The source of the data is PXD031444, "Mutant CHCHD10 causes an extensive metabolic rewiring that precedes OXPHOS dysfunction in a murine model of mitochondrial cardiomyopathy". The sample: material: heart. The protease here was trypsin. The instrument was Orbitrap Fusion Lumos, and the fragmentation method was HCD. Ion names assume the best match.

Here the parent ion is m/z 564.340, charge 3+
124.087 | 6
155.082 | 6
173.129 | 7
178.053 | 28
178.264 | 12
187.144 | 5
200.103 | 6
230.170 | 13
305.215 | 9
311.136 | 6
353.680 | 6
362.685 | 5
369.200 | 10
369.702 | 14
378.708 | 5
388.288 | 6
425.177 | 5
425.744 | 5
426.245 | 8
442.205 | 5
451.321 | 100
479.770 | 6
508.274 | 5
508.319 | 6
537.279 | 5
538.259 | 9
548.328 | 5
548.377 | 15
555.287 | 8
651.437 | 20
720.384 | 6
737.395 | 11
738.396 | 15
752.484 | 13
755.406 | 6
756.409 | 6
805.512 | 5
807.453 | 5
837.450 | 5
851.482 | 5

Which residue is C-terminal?
The residue is lysine (K).

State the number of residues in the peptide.
13 amino acid residues.

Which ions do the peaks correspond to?
451.321 [y1], 651.437 [y3], 752.484 [y4], 737.395 [b7-18], 538.259 [b5-17], 305.215 [intact tag], 555.287 [b5], 755.406 [b7], 200.103 [b2], 311.136 [b3-17], 805.512 [y5-18], 442.205 [b4], 425.177 [b4-17], 537.279 [b5-18]

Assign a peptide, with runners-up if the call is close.
QAQNIVTLATSIK(tmtpro) (99%)

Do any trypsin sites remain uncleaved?
There are none.